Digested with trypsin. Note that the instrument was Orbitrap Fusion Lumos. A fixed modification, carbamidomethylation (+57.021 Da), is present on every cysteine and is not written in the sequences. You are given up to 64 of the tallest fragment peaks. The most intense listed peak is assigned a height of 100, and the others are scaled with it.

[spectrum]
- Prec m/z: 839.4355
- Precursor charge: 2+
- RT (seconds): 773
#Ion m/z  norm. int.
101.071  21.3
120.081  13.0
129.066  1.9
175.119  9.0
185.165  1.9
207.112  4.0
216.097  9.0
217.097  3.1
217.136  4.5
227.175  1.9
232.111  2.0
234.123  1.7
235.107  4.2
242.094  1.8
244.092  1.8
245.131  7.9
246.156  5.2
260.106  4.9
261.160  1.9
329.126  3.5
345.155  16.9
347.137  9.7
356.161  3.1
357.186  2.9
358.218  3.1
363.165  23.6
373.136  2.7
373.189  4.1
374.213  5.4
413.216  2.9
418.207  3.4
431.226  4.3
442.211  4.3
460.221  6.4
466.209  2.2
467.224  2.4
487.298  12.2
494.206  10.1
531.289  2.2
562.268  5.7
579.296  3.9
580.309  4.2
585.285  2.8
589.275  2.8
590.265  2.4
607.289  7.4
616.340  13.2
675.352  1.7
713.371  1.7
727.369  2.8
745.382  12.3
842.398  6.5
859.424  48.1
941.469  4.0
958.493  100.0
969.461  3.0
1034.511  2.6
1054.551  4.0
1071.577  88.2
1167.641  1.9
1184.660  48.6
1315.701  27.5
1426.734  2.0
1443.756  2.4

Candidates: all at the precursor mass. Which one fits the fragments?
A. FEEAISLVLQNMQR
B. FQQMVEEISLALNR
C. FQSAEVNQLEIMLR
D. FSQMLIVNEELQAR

D
b and y ions that find a matching peak: 1 for A, 1 for B, 3 for C and 16 for D.

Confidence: 0.99
Peak assignments: 101.071 Imm-Q | 120.081 Imm-F | 175.119 y(1) | 207.112 a(2) | 216.097 int SQ | 217.097 b(2)-H2O | 217.136 int ML-CO | 227.175 int LI | 232.111 int QM-CO | 235.107 b(2) | 244.092 int NE | 245.131 int ML | 246.156 y(2) | 260.106 int QM | 329.126 int SQM-H2O | 345.155 b(3)-H2O | 347.137 int SQM | 357.186 y(3)-NH3 | 358.218 int MLI | 363.165 b(3) | 373.136 int NEE | 373.189 int QML | 374.213 y(3) | 460.221 int SQML | 466.209 a(4) | 487.298 y(4) | 494.206 b(4) | 579.296 a(5) | 589.275 b(5)-H2O | 590.265 b(5)-NH3 | 607.289 b(5) | 616.340 y(5) | 713.371 y(12)-H2O 2+ | 727.369 y(6)-H2O | 745.382 y(6) | 842.398 y(7)-NH3 | 859.424 y(7) | 941.469 y(8)-NH3 | 958.493 y(8) | 1054.551 y(9)-NH3 | 1071.577 y(9) | 1167.641 y(10)-NH3 | 1184.660 y(10) | 1315.701 y(11) | 1426.734 y(12)-NH3 | 1443.756 y(12)